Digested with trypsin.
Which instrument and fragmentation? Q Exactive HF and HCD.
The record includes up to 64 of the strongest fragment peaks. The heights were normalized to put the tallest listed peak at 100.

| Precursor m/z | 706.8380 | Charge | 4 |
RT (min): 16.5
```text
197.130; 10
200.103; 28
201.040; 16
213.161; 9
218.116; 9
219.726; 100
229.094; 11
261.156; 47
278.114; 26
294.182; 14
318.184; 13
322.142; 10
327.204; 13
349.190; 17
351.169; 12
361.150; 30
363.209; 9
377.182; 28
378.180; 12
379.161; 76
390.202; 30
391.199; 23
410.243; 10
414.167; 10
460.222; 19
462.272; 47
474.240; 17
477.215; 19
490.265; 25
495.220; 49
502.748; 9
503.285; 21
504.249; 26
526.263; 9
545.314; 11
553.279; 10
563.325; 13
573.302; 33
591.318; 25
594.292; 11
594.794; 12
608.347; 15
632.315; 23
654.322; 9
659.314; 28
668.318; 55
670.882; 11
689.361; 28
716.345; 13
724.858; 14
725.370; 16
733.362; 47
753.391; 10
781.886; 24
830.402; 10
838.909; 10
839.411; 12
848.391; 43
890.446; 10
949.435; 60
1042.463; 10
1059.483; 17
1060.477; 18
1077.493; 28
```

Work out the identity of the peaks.
949.435: y8
668.318: b12 2+
733.362: y6
848.391: y7
390.202: y3
659.314: b12-H2O 2+
1077.493: y9
504.249: y4
781.886: b14 2+
632.315: y5
1060.477: y9-NH3
1059.483: y9-H2O
724.858: b13 2+
716.345: y6-NH3
594.794: b11-H2O 2+
839.411: b15 2+ isotope
838.909: b15 2+
830.402: b15-NH3 2+
553.279: b10 2+
753.391: b7
890.446: b8
526.263: b5
502.748: b9 2+

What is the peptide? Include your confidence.
STSHINLHNTTEINNAQTDTQNNTR (99%)

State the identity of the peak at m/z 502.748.
That's b9 2+ at m/z 502.748, in other words the first 9 residues (STSHINLHN), charge 2+.

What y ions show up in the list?
y3, y4, y5, y6, y7, y8 and y9.